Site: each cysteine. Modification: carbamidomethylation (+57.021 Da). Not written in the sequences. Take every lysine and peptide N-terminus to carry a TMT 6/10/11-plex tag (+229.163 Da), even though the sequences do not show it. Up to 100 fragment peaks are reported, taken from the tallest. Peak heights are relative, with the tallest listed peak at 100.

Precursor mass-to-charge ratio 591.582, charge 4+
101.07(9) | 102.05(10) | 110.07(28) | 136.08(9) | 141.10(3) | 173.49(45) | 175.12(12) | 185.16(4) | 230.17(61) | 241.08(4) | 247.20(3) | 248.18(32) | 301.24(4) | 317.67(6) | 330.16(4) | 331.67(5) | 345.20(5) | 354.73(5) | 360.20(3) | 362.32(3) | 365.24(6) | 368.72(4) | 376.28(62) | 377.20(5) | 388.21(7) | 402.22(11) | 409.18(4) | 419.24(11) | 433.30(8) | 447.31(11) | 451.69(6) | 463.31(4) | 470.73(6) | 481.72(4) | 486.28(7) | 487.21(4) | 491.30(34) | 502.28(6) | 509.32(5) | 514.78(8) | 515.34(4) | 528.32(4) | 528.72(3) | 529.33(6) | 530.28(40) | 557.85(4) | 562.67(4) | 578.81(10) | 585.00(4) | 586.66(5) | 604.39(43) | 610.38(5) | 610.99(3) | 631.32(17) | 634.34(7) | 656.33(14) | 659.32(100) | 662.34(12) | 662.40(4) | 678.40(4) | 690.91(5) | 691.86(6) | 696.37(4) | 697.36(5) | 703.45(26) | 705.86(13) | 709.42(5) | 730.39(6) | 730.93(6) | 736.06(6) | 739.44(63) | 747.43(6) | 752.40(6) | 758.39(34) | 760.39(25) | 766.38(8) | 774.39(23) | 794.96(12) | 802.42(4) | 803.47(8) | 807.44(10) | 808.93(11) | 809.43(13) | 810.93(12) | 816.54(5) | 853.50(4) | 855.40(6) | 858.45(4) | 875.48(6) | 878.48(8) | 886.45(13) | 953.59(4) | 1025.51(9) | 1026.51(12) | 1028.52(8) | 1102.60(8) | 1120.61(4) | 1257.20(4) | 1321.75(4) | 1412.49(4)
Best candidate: DGQEVQPGDRVHIVIDK [very high, 99%]
Calculated monoisotopic mass: 2362.3011 Da
Matched intensity: 58%
Observed mass: 2362.299 Da
Order taken from the database: D9-R10
Marked peaks:
101.07	imm Q
102.05	imm E
110.07	imm H
230.17	whole tag
345.20	b(1)
376.28	y(1)
402.22	b(2)
491.30	y(2)
502.28	a(3)
530.28	b(3)
604.39	y(3)
631.32	a(4)
656.33	b(10)++
659.32	b(4)
662.34	internal PGDRVH
662.40	y(9)++
690.91	y(10)++
703.45	y(4)
705.86	b(11)++
730.39	a(5)
730.93	y(11)-NH3++
739.44	y(11)++
758.39	b(5)
774.39	b(12)++
794.96	y(12)-NH3++
803.47	y(12)++
816.54	y(5)
858.45	a(6)
886.45	b(6)
953.59	y(6)

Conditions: The sample comes from Sus scrofa domesticus. Peptides were generated by digestion with trypsin. Instrument and fragmentation method: Orbitrap Fusion, HCD.